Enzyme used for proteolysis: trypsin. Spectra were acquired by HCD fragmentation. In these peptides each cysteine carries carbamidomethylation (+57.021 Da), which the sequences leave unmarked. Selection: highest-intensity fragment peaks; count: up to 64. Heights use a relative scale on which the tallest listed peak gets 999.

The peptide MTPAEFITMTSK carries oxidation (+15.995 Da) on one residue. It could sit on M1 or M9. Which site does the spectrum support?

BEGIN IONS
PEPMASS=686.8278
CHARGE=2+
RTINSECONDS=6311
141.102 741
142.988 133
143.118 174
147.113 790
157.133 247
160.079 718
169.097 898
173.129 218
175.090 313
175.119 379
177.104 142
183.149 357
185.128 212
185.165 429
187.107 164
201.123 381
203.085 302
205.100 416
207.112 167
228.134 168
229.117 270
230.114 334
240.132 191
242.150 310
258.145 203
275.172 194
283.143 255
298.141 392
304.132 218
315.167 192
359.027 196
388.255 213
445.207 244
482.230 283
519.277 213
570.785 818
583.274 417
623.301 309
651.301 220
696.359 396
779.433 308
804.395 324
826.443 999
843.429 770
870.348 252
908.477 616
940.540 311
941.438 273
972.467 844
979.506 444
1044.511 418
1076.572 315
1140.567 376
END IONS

Modified at M9: MTPAEFITM[+15.9949]TSK. Judged by y10²⁺ at 570.785, y7 at 843.429 and y8 at 972.467, the fit is to M9 and not to M1.

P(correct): 0.99
Peak identities: 147.113 -> y1, 205.100 -> a2, 298.141 -> int(PAE), 445.207 -> int(PAEF), 482.230 -> y4, 519.277 -> y5-CH4SO, 570.785 -> y10²⁺, 583.274 -> y5, 696.359 -> y6, 779.433 -> y7-CH4SO, 843.429 -> y7, 908.477 -> y8-CH4SO, 972.467 -> y8, 979.506 -> y9-CH4SO, 1140.567 -> y10